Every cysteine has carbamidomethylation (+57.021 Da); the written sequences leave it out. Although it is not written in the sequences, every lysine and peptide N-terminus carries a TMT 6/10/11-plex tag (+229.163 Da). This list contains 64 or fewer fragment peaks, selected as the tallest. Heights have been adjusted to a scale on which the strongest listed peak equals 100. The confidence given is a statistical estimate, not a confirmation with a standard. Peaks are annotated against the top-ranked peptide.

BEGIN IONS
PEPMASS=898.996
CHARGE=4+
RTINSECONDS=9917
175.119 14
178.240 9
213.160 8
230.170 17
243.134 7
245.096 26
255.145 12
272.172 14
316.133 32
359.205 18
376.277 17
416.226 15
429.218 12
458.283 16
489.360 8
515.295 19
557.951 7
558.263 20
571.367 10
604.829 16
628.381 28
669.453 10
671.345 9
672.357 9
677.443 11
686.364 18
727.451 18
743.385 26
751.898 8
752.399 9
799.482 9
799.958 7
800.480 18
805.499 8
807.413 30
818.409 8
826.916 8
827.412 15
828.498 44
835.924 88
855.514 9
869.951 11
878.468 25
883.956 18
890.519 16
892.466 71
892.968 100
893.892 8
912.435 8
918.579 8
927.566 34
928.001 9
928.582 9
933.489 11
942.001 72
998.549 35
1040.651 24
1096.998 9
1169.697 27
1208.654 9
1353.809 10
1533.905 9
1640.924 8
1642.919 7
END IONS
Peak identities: 175.119 -> y1 | 272.172 -> y2 | 359.205 -> y3 | 416.226 -> y4 | 515.295 -> y5 | 628.381 -> y6 | 727.451 -> y7 | 828.498 -> y8 | 927.566 -> y9 | 1040.651 -> y10 | 1169.697 -> y11 | 1353.809 -> y13 | 669.453 -> b4 | 855.514 -> b6 | 1208.654 -> b9 | 604.829 -> b9++ | 686.364 -> b10++ | 743.385 -> b11++ | 807.413 -> b12++ | 835.924 -> b13++ | 892.466 -> b14++ | 942.001 -> b15++ | 998.549 -> b16++ | 255.145 -> y2-NH3 | 1533.905 -> y15-CH4SO | 826.916 -> b13-H2O++ | 827.412 -> b13-NH3++ | 883.956 -> b14-NH3++ | 933.489 -> b15-NH3++ | 213.160 -> internal LV | 243.134 -> internal LE | 245.096 -> internal PM[Oxidation] | 316.133 -> internal PM[Oxidation]A | 429.218 -> internal LPM[Oxidation]A | 558.263 -> internal PM[Oxidation]ALE | 671.345 -> internal PM[Oxidation]ALEL | 230.170 -> intact tag | 892.968 -> b14++ iso1
Suggested sequence: VNLIGEHTDYNQGLVLPM[Oxidation]ALELVTVLVGSPR (0.99)
Calculated monoisotopic mass: 3591.9537 Da
Share of listed intensity explained: 78%
Backbone bonds with an ion: 22 of 30
Organism: Felis catus
Neutral mass: 3591.955 Da
Residues the ladder does not order: V1-I4, G5-E6, H7-D9, P17-M18, A19-L20

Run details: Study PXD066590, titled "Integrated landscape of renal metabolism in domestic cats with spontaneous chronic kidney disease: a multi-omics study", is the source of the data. The specimen is from Felis catus. Sample details: material: kidney medulla. The digesting enzyme was trypsin. Instrument of acquisition: Orbitrap Fusion Lumos.